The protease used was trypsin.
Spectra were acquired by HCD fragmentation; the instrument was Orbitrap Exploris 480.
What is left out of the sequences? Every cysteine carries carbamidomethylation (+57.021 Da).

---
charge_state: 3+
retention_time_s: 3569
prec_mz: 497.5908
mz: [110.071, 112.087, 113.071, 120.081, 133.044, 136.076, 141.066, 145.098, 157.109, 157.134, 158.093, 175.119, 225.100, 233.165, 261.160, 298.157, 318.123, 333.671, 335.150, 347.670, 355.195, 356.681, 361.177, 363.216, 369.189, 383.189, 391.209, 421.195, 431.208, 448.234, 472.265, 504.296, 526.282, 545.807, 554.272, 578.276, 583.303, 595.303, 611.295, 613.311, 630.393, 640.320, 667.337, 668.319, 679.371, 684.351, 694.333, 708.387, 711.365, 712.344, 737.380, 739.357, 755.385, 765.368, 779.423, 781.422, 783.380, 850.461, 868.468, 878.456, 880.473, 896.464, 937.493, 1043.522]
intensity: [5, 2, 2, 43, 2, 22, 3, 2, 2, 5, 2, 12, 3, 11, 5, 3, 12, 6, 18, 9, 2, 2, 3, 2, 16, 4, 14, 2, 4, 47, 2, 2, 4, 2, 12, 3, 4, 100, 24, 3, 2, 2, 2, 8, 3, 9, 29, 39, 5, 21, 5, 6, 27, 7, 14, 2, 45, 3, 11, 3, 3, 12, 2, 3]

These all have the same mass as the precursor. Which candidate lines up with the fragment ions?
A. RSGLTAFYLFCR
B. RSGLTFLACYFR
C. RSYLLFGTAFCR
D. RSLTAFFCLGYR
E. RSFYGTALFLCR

Answer: E, RSFYGTALFLCR.

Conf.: 0.99
Matched peaks: y1 +R 175.119 | y2 +C 335.150 | y3 +L 448.234 | y4 +F 595.303 | y4++ 298.157 | y5 +L 708.387 | y6 +A 779.423 | y7 +T 880.473 | y8 +G 937.493 | b3 +RSF 391.209 | b4 +Y 554.272 | b5 +G 611.295 | b6 +T 712.344 | b7 +A 783.380 | b8 +L 896.464 | y1-H2O 157.109 | y1-NH3 158.093 | y2-NH3 318.123 | y3-NH3 431.208 | y4-NH3 578.276 | b6-H2O 694.333 | b6-H2O++ 347.670 | b7-H2O 765.368 | b7-H2O++ 383.189 | b8-H2O 878.456 | a3 363.216 | a4 526.282 | a5 583.303 | a6 684.351 | a7 755.385 | a8 868.468 | internal LF-CO 233.165 | internal LF 261.160 | immonium R-NH3 112.087 | immonium F 120.081 | immonium C(cam) 133.044 | immonium Y 136.076